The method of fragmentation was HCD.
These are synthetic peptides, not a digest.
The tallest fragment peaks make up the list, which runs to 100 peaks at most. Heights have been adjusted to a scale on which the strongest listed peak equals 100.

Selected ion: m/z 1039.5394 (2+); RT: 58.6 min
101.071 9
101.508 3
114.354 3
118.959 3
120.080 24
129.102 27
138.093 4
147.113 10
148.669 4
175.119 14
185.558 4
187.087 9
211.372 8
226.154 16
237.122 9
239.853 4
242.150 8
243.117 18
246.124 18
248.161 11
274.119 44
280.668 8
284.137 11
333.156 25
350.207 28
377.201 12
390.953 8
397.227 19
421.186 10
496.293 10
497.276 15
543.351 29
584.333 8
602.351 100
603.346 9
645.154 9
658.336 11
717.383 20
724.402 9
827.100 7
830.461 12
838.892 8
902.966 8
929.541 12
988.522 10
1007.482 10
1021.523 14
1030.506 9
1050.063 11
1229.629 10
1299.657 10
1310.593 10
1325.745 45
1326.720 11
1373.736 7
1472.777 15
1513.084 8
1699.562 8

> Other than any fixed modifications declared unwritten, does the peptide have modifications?
None.

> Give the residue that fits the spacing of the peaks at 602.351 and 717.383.
A gap of 115.032 fits aspartate (D), residue mass 115.027.

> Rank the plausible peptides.
SWFGQFPWLVIDPKETK
Assignment confidence: 0.99

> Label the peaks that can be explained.
| m/z | ion |
|---|---|
| 147.11 | y1 |
| 248.16 | y2 |
| 377.20 | y3 |
| 602.35 | y5 |
| 717.38 | y6 |
| 830.46 | y7 |
| 929.54 | y8 |
| 1325.75 | y11 |
| 274.12 | b2 |
| 421.19 | b3 |
| 129.10 | y1-H2O |
| 584.33 | y5-H2O |
| 246.12 | a2 |
| 333.16 | internal FGQ |
| 496.29 | internal PWLV |
| 724.40 | internal PWLVID |
| 101.07 | imm Q |
| 120.08 | imm F |

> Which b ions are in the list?
b2 and b3.

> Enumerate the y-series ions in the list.
y1, y2, y3, y5, y6, y7, y8 and y11.

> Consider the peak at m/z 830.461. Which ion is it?
The peak at m/z 830.461 is y7: the last 7 residues (IDPKETK), charge 1+.